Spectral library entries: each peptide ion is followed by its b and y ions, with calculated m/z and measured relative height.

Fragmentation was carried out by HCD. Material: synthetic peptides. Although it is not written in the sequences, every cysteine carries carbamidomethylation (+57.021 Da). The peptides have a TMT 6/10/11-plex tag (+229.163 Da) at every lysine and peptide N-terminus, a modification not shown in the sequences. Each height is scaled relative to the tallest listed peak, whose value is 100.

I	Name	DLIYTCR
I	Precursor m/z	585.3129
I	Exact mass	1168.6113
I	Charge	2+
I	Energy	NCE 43
m/z	Relative	assignment
175.119	57	y1
335.150	12	y2
345.197	96	b1
436.197	7	y3
458.281	90	b2
571.365	100	b3
599.261	15	y4
712.345	10	y5
734.429	30	b4
825.429	62	y6
835.476	6	b5

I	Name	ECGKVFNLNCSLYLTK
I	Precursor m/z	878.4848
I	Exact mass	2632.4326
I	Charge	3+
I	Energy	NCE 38
m/z	Relative	assignment
359.213	26	b1
376.276	77	y1
467.265	27	b4^2
477.323	97	y2
516.799	28	b5^2
519.243	8	b2
590.333	17	b6^2
590.407	61	y3
647.355	100	b7^2
703.897	28	b8^2
753.471	60	y4
760.918	45	b9^2
840.934	27	b10^2
866.555	18	y5
884.450	35	b11^2
933.523	9	b4
940.992	16	b12^2
953.587	17	y6
1022.523	13	b13^2
1032.591	6	b5
1079.065	3	b14^2
1113.618	9	y7
1138.121	3	y15^2
1179.660	3	b6
1227.661	12	y8
1293.703	7	b7
1340.745	4	y9
1406.787	3	b8
1454.787	3	y10
1520.830	2	b9
1601.856	4	y11

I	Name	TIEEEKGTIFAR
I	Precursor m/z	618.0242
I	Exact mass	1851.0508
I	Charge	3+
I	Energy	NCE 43
m/z	Relative	assignment
175.119	100	y1
246.156	12	y2
331.218	51	b1
393.224	12	y3
444.302	25	b2
506.309	6	y4
511.321	8	y7^2
573.345	26	b3
575.843	3	y8^2
594.847	7	b6^2
607.356	4	y5
623.358	12	b7^2
640.364	5	y9^2
664.378	12	y6
673.882	16	b8^2
702.387	15	b4
704.885	2	y10^2
730.424	5	b9^2
761.427	4	y11^2
803.958	2	b10^2
831.430	9	b5
839.477	6	b11^2
1150.678	1	y8
1279.721	1	y9

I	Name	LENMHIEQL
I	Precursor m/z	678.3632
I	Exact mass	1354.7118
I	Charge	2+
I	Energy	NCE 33
m/z	Relative	assignment
132.102	2	y1
260.160	8	y2
343.254	2	b1
389.203	3	y3
427.723	100	b5^2
472.297	3	b2
484.265	29	b6^2
502.287	1	y4
548.787	66	b7^2
586.340	12	b3
612.816	32	b8^2
639.346	2	y5
717.380	53	b4
854.439	32	b5
967.523	10	b6
1096.566	6	b7

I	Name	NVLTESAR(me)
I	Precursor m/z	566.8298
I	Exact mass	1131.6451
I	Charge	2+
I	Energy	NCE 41
m/z	Relative	assignment
189.135	100	y1
260.172	8	y2
344.213	69	b1
347.204	38	y3
443.282	59	b2
476.246	6	y4
556.366	44	b3
577.294	15	y5
657.413	23	b4
690.378	18	y6
786.456	20	b5
789.446	13	y7
873.488	13	b6
944.525	4	b7